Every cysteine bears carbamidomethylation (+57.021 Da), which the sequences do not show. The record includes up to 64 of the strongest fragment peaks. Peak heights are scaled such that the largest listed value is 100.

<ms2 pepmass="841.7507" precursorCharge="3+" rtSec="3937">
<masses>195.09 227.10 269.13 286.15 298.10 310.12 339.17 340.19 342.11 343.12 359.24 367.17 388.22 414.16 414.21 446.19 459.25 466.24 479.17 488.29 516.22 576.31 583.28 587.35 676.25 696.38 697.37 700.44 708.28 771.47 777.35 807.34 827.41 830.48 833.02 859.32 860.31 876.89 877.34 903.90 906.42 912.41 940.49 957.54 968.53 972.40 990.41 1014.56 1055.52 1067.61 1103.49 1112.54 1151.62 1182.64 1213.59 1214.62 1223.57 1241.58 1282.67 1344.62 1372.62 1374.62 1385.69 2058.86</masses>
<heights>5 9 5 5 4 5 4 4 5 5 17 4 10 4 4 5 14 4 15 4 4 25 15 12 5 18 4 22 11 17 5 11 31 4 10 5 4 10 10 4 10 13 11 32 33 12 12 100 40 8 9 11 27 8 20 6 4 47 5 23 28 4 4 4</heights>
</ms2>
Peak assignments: 195.09 is internal HG, 227.10 is internal PE, 269.13 is b_2-17, 286.15 is b_2, 310.12 is internal HGD, 339.17 is b_3-18, 340.19 is internal PEL, 359.24 is y_3, 414.21 is b_7^2+, 488.29 is y_4, 576.31 is y_11^2+, 583.28 is b_5, 587.35 is y_5, 696.38 is b_6, 700.44 is y_6, 771.47 is y_7, 827.41 is b_7, 876.89 is b_16^2+, 903.90 is b_17-17^2+, 912.41 is b_17^2+, 940.49 is b_8, 957.54 is y_9, 1014.56 is y_10, 1055.52 is b_9, 1112.54 is b_10, 1151.62 is y_11, 1213.59 is a_11, 1223.57 is b_11-18, 1241.58 is b_11, 1282.67 is y_12, 1372.62 is b_12
Call: ERAPELMIDGEMHGDAALVEAIR
Match confidence: 99%
Modifications: none
Molecular formula: C106H175N31O36S2
Matched intensity: 67%
Residues the ladder does not order: E1-R2, A3-E5, D15-A16, A21-R23

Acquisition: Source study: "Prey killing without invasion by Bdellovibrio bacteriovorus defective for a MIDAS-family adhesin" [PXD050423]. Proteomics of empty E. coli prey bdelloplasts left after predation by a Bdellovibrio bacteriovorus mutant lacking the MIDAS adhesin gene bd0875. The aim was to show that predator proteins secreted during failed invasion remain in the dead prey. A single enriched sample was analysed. Sample details: organism: Escherichia coli prey with Bdellovibrio bacteriovorus predator; strain: B. bacteriovorus HD100 Δbd0875 on E. coli S17-1; material: empty bdelloplasts enriched by Percoll gradient; genotype: predator deletion of bd0875 (MIDAS adhesin). Protein cleavage by trypsin. Which instrument and fragmentation? Q Exactive and HCD.